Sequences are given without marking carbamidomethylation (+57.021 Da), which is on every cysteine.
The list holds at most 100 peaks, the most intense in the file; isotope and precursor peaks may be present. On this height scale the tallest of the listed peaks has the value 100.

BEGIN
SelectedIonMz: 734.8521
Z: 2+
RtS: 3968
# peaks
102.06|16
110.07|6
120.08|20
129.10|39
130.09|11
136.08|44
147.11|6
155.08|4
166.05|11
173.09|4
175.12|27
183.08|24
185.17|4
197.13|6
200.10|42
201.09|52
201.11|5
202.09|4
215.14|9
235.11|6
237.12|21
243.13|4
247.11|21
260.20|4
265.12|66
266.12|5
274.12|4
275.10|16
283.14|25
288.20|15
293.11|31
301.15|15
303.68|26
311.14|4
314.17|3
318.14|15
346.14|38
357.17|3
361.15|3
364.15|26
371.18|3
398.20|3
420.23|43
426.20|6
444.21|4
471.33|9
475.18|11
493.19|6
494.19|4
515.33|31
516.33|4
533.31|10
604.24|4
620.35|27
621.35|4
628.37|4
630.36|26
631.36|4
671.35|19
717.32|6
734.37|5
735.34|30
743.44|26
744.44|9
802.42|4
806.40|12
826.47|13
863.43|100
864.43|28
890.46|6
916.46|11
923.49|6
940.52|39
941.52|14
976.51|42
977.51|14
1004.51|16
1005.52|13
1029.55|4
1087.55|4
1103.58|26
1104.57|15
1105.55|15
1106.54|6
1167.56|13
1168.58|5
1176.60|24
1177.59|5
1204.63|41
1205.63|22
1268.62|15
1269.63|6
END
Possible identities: {"EYAEIGADSICIK": "99%"}
Bond coverage: 10 of 12
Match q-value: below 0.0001
Protein: Oxaloacetate decarboxylase subunit alpha (IGS65_003125, A0AAX1K426)
Species: Streptococcus mutans
Precursor neutral mass: 1467.690 Da
Annotated peaks: 102.06 -> a1, 129.10 -> y1-H2O, 130.09 -> y1-NH3, 136.08 -> Y immonium, 147.11 -> y1, 173.09 -> int(AE-CO), 183.08 -> int(AE-H2O), 201.09 -> int(AE), 215.14 -> int(EI-CO), 235.11 -> int(YA), 243.13 -> int(EI), 260.20 -> y2, 265.12 -> a2, 275.10 -> b2-H2O, 293.11 -> b2, 314.17 -> int(AEI), 346.14 -> b3-H2O, 361.15 -> int(SIC), 364.15 -> b3, 420.23 -> y3, 475.18 -> b4-H2O, 493.19 -> b4, 494.19 -> b4 isotope, 533.31 -> y4, 620.35 -> y5, 621.35 -> y5 isotope, 806.40 -> y7, 863.43 -> y8, 864.43 -> y8 isotope, 976.51 -> y9, 977.51 -> y9 isotope, 1087.55 -> y10-H2O, 1105.55 -> y10
Likely also present: AQTYNM[Oxidation]LDNILR (2+, m/z 734.37): 175.12 -> y1, 200.10 -> b2, 288.20 -> y2, 301.15 -> b3, 515.33 -> y4, 630.36 -> y5, 743.44 -> y6, 1004.51 -> y8, 1268.62 -> y10

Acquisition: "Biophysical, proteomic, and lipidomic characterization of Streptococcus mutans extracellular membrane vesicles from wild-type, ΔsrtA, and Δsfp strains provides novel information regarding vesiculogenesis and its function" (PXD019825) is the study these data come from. The sample was prepared from Streptococcus mutans serotype C. Conditions of this sample: material: cytoplasmic membrane; medium: Terleckyj defined medium; genotype: wild type. Digestion protease: trypsin. Instrument = Q Exactive HF.